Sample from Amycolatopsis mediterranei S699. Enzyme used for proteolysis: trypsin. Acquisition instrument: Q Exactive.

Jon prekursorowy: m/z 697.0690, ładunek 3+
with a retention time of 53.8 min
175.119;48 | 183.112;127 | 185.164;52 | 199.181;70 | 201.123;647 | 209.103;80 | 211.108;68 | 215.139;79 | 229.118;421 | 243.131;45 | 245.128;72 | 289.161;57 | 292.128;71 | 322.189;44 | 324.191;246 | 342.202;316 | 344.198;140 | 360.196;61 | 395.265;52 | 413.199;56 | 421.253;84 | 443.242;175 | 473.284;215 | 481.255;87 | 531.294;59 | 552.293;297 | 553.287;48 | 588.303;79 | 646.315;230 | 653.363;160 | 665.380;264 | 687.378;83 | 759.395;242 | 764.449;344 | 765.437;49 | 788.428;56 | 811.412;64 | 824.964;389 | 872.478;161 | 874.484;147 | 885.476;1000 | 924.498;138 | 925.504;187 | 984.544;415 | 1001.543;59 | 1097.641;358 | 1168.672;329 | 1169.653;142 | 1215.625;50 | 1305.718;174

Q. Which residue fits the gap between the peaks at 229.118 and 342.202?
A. That is a gap of 113.084, so it matches leucine or isoleucine (L/I) (residue mass 113.084).

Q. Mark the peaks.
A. y1 at 175.119, y3 at 289.161, y4 at 360.196, y5 at 473.284, y6 at 588.303, y7 at 687.378, y7 2+ at 344.198, y8 at 788.428, y9 at 885.476, y9 2+ at 443.242, y10 at 984.544, y11 at 1097.641, y12 at 1168.672, y13 at 1305.718, y13 2+ at 653.363, y16 2+ at 824.964, y17 2+ at 874.484, b2 at 229.118, b3 at 342.202, b2-H2O at 211.108, b3-H2O at 324.191, a2 at 201.123, internal-HA at 209.103, internal-PF at 245.128, internal-HAI at 322.189, internal-PTVD at 413.199, internal-VHAI at 421.253, internal-PFVH at 481.255, internal-PFVHA at 552.293, internal-PFVHAI at 665.380

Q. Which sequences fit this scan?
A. EVLVPFVHAIVPTVDIAGGR 0.90
Likely co-fragmented peptide: KDIDPELLYQLIDVQER [z=3] - y5 at 646.315, y6 at 759.395, b7 at 811.412, y7 at 872.478, b8 at 924.498, b10 at 1215.625